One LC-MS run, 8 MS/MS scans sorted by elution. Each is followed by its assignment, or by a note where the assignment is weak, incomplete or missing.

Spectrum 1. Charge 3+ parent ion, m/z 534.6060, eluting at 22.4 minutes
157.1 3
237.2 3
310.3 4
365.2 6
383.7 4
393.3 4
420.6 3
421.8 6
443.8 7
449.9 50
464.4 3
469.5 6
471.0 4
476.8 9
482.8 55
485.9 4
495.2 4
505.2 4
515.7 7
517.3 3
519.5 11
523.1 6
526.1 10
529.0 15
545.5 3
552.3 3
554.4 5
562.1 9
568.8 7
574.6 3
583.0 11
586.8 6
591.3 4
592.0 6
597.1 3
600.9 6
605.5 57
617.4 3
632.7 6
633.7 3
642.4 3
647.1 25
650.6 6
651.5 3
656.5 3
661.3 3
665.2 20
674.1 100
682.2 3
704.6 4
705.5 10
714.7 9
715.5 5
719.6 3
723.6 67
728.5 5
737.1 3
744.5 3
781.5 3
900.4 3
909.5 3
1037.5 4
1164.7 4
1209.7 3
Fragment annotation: none made
Proposed peptide: no peptide assigned

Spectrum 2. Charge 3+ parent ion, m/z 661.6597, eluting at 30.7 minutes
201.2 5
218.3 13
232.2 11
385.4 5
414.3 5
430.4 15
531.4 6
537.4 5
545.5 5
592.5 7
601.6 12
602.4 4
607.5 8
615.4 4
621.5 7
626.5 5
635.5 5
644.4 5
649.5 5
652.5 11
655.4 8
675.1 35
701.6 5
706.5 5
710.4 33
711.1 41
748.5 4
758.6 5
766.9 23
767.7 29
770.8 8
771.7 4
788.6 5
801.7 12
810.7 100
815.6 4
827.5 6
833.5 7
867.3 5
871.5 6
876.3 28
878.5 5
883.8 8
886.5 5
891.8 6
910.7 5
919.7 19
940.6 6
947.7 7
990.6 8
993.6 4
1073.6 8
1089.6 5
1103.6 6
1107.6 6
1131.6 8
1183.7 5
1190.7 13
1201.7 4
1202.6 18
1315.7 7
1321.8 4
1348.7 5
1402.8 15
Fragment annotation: y2 +AK at 218.3; y4 +PD at 430.4; y5 +T at 531.4; y8 +RLA at 871.5; y10 +SD at 1073.6; y10++ at 537.4; y11 +Q at 1201.7; y11++ at 601.6; y12 +F at 1348.7; y12++ at 675.1; y13++ +A at 710.4; y14++ +L at 766.9; y15++ +S at 810.7; y16++ +M at 876.3; y17++ +S at 919.7; b3 +SGS at 232.2; y2-NH3 at 201.2; y11-H2O at 1183.7; y13-NH3 at 1402.8; y15-H2O++ at 801.7; b6-H2O at 545.5
Proposed peptide: SGSMSLAFQSDRLATPDAK via the M+1 peak
Certainty: 0.99

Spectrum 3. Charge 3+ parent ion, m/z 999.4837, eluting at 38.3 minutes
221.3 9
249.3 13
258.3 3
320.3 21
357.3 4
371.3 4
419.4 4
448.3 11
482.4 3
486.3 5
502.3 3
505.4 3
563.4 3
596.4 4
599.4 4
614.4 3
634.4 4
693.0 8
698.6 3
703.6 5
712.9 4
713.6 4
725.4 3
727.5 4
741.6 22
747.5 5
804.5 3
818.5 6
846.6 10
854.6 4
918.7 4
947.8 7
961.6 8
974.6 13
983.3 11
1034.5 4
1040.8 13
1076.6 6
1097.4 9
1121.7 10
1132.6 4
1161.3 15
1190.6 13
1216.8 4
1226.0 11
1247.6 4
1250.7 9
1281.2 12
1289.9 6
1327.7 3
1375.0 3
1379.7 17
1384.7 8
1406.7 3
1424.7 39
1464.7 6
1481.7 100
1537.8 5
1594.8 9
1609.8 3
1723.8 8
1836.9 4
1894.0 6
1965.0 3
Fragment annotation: y3 +WSR at 448.3; y4 +D at 563.4; y5 +A at 634.4; y6 +L at 747.5; y7 +V at 846.6; y8 +D at 961.6; y9 +D at 1076.6; y10 +N at 1190.6; y11 +H(+57.02) at 1384.7; y12 +P at 1481.7; y12++ at 741.6; y13 +I at 1594.8; y14 +E at 1723.8; y15 +L at 1836.9; y16 +G at 1894.0; y16++ at 947.8; y17 +A at 1965.0; y17++ at 983.3; y18++ +D at 1040.8; y19++ +I at 1097.4; y21++ +GA at 1161.3; y22++ +E at 1226.0; y23++ +Q at 1289.9; y25++ +AV at 1375.0; b2 +TF at 249.3; b3 +A at 320.3; b4 +V at 419.4; b8 at 804.5; y12-NH3 at 1464.7; y22-H2O++ at 1216.8; a2 at 221.3
Proposed peptide: TFAVQEGAIDAGLEIPH(+57.02)NDDVLADWSR
Certainty: 0.65
Alternative assignments: something unlisted (prob. 0.35)

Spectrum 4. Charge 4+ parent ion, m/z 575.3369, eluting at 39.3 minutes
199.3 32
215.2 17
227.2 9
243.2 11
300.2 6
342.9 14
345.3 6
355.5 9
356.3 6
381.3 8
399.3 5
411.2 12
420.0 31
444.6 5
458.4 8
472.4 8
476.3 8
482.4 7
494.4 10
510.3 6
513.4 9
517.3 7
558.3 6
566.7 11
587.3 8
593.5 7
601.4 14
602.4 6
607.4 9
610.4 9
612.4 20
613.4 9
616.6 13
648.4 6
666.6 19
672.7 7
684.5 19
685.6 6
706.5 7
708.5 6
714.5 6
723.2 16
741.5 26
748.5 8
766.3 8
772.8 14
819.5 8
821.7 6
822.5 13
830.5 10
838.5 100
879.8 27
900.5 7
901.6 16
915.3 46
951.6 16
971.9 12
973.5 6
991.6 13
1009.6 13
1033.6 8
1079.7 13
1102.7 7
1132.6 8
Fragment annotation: y3 +LGR at 345.3; y4 +I at 458.4; y5 +E at 587.3; y6 +P at 684.5; y6++ at 342.9; y7 +G at 741.5; y8 +P at 838.5; y8++ at 420.0; y9 +L at 951.6; y10 +K at 1079.7; y12++ +HD at 666.6; y13++ +L at 723.2; y14++ +V at 772.8; y16++ +DV at 879.8; y17++ +A at 915.3; y18++ +L at 971.9; b2 +LI at 227.2; b3 +E at 356.3; b19++ at 1033.6; y2-NH3 at 215.2; a2 at 199.3; y6 M+1 at 685.6
Proposed peptide: LIELADVVLHDKLPGPEILGR via the M+1 peak
Certainty: 0.99

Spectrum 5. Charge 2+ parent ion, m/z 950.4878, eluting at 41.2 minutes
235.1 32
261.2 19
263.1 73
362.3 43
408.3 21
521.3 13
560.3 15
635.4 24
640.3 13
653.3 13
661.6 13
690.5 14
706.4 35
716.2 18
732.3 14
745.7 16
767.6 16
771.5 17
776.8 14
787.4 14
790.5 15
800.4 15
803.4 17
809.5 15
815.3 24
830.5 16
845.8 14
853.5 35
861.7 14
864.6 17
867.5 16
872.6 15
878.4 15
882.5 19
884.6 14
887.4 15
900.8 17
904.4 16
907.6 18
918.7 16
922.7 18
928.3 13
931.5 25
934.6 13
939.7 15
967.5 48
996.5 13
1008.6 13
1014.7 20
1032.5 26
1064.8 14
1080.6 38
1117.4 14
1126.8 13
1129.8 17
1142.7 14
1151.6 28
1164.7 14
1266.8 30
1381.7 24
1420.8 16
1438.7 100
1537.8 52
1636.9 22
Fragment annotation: y2 +NK at 261.2; y3 +F at 408.3; y4 +I at 521.3; y5 +N at 635.4; y6 +A at 706.4; y7 +F at 853.5; y8 +N at 967.5; y9 +L at 1080.6; y10 +A at 1151.6; y11 +D at 1266.8; y12 +D at 1381.7; y13 +G at 1438.7; y14 +V at 1537.8; y15 +V at 1636.9; y16++ +Y at 900.8; b2 +VY at 263.1; b3 +V at 362.3; a2 at 235.1
Proposed peptide: VYVVGDDALNFANIFNK via the M+1 peak
Certainty: 0.99

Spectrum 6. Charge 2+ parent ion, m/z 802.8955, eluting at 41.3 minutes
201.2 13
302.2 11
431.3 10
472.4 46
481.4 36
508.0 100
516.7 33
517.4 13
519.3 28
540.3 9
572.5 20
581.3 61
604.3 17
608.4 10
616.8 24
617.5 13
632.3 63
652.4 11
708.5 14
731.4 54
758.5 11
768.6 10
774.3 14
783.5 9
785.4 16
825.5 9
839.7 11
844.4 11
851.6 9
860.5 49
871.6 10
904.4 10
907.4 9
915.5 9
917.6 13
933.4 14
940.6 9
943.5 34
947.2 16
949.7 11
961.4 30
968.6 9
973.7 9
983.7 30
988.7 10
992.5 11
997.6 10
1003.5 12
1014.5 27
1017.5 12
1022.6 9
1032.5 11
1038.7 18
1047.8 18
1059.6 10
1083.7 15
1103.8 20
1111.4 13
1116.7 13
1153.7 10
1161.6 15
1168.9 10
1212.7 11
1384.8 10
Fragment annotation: y3 +GIL at 302.2; y10 at 973.7; b4 at 519.3; b5 +I at 632.3; b6 +V at 731.4; b7 +E at 860.5; b8 +T at 961.4; b9 +A at 1032.5; b10 +E at 1161.6; b2-H2O at 201.2; b8-H2O at 943.5; b9-H2O at 1014.5; a5 at 604.3
Proposed peptide: M(+15.99)AQD(+57.02)IVETAEAAGIL
Certainty: 0.55
Alternative assignments: (+57.02)-M(+15.99)AQDIVETAEAAGIL (prob. 0.15); something unlisted (prob. 0.30)
The fragments leave the site open.

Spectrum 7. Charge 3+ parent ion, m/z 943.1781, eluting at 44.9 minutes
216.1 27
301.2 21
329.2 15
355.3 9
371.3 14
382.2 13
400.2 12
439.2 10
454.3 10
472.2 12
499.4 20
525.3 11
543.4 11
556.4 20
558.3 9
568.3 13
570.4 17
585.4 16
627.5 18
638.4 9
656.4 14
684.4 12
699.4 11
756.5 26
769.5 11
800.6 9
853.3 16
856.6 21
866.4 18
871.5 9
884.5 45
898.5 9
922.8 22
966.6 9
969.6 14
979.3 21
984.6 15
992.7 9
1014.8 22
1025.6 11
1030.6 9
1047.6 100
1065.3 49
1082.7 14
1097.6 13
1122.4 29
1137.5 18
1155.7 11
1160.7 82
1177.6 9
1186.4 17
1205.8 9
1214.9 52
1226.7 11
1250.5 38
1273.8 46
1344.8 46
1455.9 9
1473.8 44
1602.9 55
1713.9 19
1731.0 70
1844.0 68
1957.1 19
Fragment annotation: y4 at 499.4; y5 +A at 570.4; y6 +E(+57.02) at 756.5; y7 +Q at 884.5; y8 +Y at 1047.6; y9 +L at 1160.7; y10 +L at 1273.8; y11 +A at 1344.8; y12 +E at 1473.8; y13 +E at 1602.9; y14 +Q at 1731.0; y15 +I at 1844.0; y15++ at 922.8; y16 +I at 1957.1; y16++ at 979.3; y17++ +A at 1014.8; y18++ +T at 1065.3; y20++ +EI at 1186.4; y21++ +G at 1214.9; y22++ +A at 1250.5; b3 +TGG at 216.1; b4 +L at 329.2; b5 +A at 400.2; b8 +GEI at 699.4; b9 +T at 800.6; b10 +A at 871.5; b11 +I at 984.6; b12 +I at 1097.6; y8-NH3 at 1030.6; y12-H2O at 1455.9; y14-NH3 at 1713.9; y21-H2O++ at 1205.8; b5-H2O at 382.2; b6-H2O at 439.2; b7-H2O at 568.3; b11-H2O at 966.6; a4 at 301.2; a7 at 558.3; y14++ or y7-H2O at 866.4
Proposed peptide: TGGLAGEITAIIQEEALLYQE(+57.02)APVKR
Certainty: 0.55
Alternative assignments: TGGLAGEITAIIQEEALLYQEAPVK(+57.02)R (prob. 0.20); something unlisted (prob. 0.25)
The fragments leave the site open.

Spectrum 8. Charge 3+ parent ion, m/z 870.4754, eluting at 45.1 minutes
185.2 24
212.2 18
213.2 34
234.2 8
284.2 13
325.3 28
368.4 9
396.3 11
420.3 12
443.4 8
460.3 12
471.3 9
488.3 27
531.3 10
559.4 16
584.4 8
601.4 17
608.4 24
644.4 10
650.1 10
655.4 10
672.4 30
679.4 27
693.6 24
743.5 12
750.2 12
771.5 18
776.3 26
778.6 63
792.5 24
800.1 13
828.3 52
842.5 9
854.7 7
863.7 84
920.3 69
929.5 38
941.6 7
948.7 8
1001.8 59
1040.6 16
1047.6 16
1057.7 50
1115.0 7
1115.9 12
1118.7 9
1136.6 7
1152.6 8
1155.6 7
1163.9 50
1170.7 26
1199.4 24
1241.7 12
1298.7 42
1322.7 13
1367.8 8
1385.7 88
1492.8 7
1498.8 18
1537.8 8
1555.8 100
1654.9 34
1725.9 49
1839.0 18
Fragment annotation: none made
Proposed peptide: none found

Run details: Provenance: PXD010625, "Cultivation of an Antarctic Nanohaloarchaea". Recorded for this sample: run type: fraction series; organism: Candidatus Nanohaloarchaeum antarcticus with Halorubrum lacusprofundi (enrichment co-culture); material: cells (whole cell protein extract); extract: SDS-PAGE gel slice, in-gel trypsin digest; fraction: gel slice below 52 kDa. Protein digestion was performed with trypsin. MS/MS acquired on Orbitrap Fusion Lumos. The fragment scans are low resolution (about ±0.5 m/z).